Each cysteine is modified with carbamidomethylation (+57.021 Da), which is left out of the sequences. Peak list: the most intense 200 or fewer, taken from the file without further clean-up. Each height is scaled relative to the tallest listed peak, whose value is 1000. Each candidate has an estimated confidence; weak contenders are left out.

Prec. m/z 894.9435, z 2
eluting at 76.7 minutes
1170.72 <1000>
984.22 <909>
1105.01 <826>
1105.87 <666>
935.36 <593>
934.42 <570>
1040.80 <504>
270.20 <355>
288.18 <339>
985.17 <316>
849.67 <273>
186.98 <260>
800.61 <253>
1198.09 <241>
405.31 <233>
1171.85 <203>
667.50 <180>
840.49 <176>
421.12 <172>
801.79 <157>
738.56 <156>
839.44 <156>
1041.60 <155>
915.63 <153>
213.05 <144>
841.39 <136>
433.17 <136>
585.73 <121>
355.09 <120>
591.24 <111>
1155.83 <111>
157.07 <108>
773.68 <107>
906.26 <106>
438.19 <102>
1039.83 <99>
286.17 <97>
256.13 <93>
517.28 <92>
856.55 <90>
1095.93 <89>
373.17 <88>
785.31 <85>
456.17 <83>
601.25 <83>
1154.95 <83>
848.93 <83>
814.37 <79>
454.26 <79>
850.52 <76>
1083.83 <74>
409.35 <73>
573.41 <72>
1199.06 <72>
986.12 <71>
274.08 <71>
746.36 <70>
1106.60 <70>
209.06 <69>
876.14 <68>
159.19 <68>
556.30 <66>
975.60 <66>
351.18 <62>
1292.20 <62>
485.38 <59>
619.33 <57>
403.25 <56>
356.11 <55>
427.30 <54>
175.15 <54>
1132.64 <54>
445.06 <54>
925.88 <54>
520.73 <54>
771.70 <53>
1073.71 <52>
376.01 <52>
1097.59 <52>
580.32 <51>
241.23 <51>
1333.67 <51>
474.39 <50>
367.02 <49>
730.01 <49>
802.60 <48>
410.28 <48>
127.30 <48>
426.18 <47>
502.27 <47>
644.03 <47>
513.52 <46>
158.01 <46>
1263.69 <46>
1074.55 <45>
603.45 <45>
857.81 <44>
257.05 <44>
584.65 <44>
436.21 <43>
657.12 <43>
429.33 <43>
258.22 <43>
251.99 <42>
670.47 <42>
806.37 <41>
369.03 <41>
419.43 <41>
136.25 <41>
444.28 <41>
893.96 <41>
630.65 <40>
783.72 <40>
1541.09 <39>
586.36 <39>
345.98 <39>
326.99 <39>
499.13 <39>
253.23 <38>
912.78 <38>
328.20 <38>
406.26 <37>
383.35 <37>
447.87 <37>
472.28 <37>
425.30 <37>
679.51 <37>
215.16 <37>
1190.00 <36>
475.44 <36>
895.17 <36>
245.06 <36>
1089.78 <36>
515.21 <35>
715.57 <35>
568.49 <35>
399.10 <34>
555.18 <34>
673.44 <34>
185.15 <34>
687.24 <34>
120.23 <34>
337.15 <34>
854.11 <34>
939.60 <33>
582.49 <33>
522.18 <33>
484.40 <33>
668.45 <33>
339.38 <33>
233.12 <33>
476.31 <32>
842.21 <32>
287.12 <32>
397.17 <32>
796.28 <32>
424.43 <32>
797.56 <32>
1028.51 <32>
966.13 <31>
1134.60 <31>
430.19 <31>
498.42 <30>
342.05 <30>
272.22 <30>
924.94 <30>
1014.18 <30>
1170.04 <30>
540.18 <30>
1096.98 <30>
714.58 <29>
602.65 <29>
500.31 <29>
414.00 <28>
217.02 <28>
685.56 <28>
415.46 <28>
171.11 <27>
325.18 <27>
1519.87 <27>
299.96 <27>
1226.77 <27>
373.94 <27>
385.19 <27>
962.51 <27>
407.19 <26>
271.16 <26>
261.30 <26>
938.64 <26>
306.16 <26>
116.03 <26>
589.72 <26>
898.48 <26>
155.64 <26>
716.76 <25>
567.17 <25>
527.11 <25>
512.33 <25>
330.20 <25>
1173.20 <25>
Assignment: SVGPDYPSADGLINDLR
Probability: 99%
Modifications: none | Chemical formula: C77H121N21O28 | Monoisotopic mass: 1787.8690 Da | Precursor mass error: +1.9 ppm | Matched intensity: 24% | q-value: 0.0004 | Order taken from the database: S1-V2, P4-D5, S8-A9, G11-I13
Identified fragments: immonium Y = 136.25 | y1-H2O = 157.07 | a2 = 159.19 | y1 = 175.15 | b2 = 186.98 | y2-H2O = 270.20 | y2 = 288.18 | y3 = 403.25 | b5-H2O = 438.19 | b5 = 456.17 | y4 = 517.28 | a6 = 591.24 | b6-H2O = 601.25 | b6 = 619.33 | y12^2 = 667.50 | y14^2 = 773.68 | b8-H2O = 785.31 | y7 = 800.61 | y7 iso1 = 801.79 | b9-H2O = 856.55 | y8 = 915.63 | b11-H2O = 1028.51 | y10 = 1073.71 | y11 = 1170.72 | y11 iso1 = 1171.85 | y12 = 1333.67

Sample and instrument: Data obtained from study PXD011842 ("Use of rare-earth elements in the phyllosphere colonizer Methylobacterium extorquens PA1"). organism=Methylorubrum extorquens PA1. Experimental condition: strain: PA1; material: bacterial cells. Digestion: trypsin. Fragmentation was carried out by HCD, with Orbitrap Fusion as the instrument. Expect fragment mass errors of up to 0.5 m/z.